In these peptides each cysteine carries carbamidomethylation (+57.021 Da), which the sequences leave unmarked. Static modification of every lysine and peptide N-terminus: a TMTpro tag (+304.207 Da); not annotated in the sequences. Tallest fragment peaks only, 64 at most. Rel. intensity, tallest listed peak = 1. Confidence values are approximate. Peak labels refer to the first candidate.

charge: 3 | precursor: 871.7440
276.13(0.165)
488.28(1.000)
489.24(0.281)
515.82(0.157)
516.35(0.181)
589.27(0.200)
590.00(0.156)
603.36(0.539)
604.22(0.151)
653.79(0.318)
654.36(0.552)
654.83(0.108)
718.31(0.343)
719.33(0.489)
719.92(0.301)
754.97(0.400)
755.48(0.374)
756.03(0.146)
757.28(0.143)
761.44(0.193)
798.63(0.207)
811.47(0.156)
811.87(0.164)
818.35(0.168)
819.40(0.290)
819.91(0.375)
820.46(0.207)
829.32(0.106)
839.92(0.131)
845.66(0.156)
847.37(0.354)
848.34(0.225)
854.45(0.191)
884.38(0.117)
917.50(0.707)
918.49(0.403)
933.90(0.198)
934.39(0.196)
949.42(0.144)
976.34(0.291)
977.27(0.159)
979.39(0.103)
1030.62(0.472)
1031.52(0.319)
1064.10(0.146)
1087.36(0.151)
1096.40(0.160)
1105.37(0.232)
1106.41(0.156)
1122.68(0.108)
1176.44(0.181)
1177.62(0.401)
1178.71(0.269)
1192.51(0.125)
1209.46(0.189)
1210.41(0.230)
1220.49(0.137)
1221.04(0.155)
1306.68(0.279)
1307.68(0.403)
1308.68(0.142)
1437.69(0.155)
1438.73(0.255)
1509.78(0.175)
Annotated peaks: 276.13 -> y2, 488.28 -> y4, 603.36 -> y5, 718.31 -> y6, 847.37 -> y7, 976.34 -> y8, 1105.37 -> y9, 1176.44 -> y10, 1307.68 -> y11, 654.36 -> y11 2+, 761.44 -> b4, 818.35 -> b5, 917.50 -> b6, 1030.62 -> b7, 1177.62 -> b8, 1306.68 -> b9, 1437.69 -> b10, 754.97 -> b11 2+, 819.91 -> b12 2+, 884.38 -> b13 2+, 1220.49 -> b19 2+, 829.32 -> y7-H2O, 1087.36 -> y9-H2O, 839.92 -> y14-H2O 2+, 489.24 -> y4 isotope, 604.22 -> y5 isotope, 848.34 -> y7 isotope, 918.49 -> b6 isotope, 977.27 -> y8 isotope, 1031.52 -> b7 isotope, 1106.41 -> y9 isotope, 1178.71 -> b8 isotope, 1308.68 -> y11 isotope
Potential peptides:
* IDDLGVLFEMAEEEDDPDTR: 0.99
Mods: only the fixed ones
Chemical formula: C105[13C]7H174N24[15N]2O43S
Precursor error: -0.9 ppm
Share of listed intensity explained: 62%
Cleavages seen: 15 of 19
Protein match: Peptide chain release factor 2 (prfB, A0A291Q8M4)
Organism: Streptomyces formicae
Order not fixed by the main ion series: I1-L4, P17-D18

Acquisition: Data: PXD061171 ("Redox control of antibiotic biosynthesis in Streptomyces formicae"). Sample origin: Streptomyces formicae. Proteins were cut into peptides with trypsin. Note that the data were acquired on Orbitrap Eclipse with CID fragmentation. Fragment m/z values are accurate only to about 0.5.